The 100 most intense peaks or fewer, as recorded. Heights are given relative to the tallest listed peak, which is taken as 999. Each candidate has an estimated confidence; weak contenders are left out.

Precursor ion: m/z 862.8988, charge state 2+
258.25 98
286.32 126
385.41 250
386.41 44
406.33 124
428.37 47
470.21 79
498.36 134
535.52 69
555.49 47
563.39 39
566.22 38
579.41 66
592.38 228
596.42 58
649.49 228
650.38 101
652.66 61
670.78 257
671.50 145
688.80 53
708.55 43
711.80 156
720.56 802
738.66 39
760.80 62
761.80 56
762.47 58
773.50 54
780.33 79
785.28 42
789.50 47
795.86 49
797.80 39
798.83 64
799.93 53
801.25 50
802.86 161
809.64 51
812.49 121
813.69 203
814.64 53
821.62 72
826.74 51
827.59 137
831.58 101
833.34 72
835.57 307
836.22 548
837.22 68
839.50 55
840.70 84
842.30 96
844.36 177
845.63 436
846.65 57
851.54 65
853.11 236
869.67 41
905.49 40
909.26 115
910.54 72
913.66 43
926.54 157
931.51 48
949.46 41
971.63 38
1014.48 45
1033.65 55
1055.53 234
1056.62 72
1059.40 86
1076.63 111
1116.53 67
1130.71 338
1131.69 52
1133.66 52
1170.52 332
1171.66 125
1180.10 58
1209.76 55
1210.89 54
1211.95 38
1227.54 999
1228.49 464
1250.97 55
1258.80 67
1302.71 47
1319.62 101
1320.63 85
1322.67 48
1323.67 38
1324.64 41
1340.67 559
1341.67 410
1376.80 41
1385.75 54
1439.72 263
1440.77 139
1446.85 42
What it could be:
1) WVVIGDENYGE(+57.02)GSSR, strong, 90%
Modifications: carbamidomethylation on E11
Formula: C74H109N21O27
Monoisotopic mass: 1723.7802 Da
Intensity explained: 51%
Cleavages seen: 11 of 14
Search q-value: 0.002
From protein: Aconitate hydratase, mitochondrial (Aco2, Q99KI0)
Order taken from the database: W1-V2, S13-R15
Marked peaks: [(258.25, "a2"), (286.32, "b2"), (385.41, "b3"), (386.41, "b3 13C"), (406.33, "y4"), (498.36, "b4"), (555.49, "b5"), (592.38, "y5"), (649.49, "y6"), (650.38, "y6 13C"), (720.56, "y13 2+"), (812.49, "y7"), (913.66, "b8"), (926.54, "y8"), (1055.53, "y9"), (1056.62, "y9 13C"), (1076.63, "b9"), (1116.53, "b10-NH3"), (1133.66, "b10"), (1170.52, "y10"), (1171.66, "y10 13C"), (1227.54, "y11"), (1228.49, "y11 13C"), (1302.71, "b11-NH3"), (1319.62, "b11"), (1320.63, "b11 13C"), (1322.67, "y12-H2O"), (1340.67, "y12"), (1341.67, "y12 13C"), (1376.80, "b12"), (1439.72, "y13"), (1440.77, "y13 13C")]

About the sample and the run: The sample comes from Mus musculus. Sample details: run type: fraction series; material: brain; extract: whole proteome, in-gel tryptic digest; fraction: 6. The digest was prepared with trypsin. The mass spectrometer used was LTQ Orbitrap, with CID as the fragmentation method. The fragment scans are low resolution (about ±0.5 m/z).